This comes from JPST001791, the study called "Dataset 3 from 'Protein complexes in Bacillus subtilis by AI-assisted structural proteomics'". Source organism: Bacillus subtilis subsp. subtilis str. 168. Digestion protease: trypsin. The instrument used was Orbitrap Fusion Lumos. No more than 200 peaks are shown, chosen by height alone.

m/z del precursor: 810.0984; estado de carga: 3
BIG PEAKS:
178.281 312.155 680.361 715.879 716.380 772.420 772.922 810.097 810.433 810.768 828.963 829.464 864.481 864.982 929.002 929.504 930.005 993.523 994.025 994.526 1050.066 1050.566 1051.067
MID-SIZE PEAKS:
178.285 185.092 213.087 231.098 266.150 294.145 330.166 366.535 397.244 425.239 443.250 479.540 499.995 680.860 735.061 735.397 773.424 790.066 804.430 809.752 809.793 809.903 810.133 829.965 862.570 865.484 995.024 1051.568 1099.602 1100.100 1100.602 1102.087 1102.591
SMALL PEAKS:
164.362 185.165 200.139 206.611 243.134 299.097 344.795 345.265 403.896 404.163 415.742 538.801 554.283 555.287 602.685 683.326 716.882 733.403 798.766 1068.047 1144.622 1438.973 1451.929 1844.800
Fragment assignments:
680.36,y(11)^2+
715.88,y(12)^2+
772.42,y(13)^2+
828.96,y(14)^2+
864.48,y(15)^2+
929.00,y(16)^2+
993.52,y(17)^2+
1050.07,y(18)^2+
1099.60,y(19)^2+
733.40,y(19)^3+
231.10,b(2)
330.17,b(3)
443.25,b(4)
213.09,b(2)-H2O
312.16,b(3)-H2O
425.24,b(4)-H2O
554.28,b(5)-H2O
683.33,b(6)-H2O
804.43,precursor-NH3^3+
810.10,precursor^3+
243.13,internal-IE
680.86,y(11)^2+ isotope
716.38,y(12)^2+ isotope
716.88,y(12)^2+ 2nd isotope
772.92,y(13)^2+ isotope
773.42,y(13)^2+ 2nd isotope
810.43,precursor^3+ isotope
810.77,precursor^3+ 2nd isotope
829.46,y(14)^2+ isotope
829.97,y(14)^2+ 2nd isotope
864.98,y(15)^2+ isotope
865.48,y(15)^2+ 2nd isotope
929.50,y(16)^2+ isotope
930.01,y(16)^2+ 2nd isotope
994.03,y(17)^2+ isotope
994.53,y(17)^2+ 2nd isotope
995.02,y(17)^2+ 3rd isotope
1050.57,y(18)^2+ isotope
1051.07,y(18)^2+ 2nd isotope
1051.57,y(18)^2+ 3rd isotope
1100.10,y(19)^2+ isotope
1100.60,y(19)^2+ 2nd isotope
Shortlist:
1) ETVIEEAILAINATWVTENRR (90%)
Molecular formula: C106H174N30O35; Share of listed intensity explained: 80%; Backbone bonds with an ion: 9 of 20; Protein match: Inositol-1-monophosphatase (suhB, Q45499); Observed mass: 2427.273 Da; Residues the ladder does not order: E1-T2, I11-R21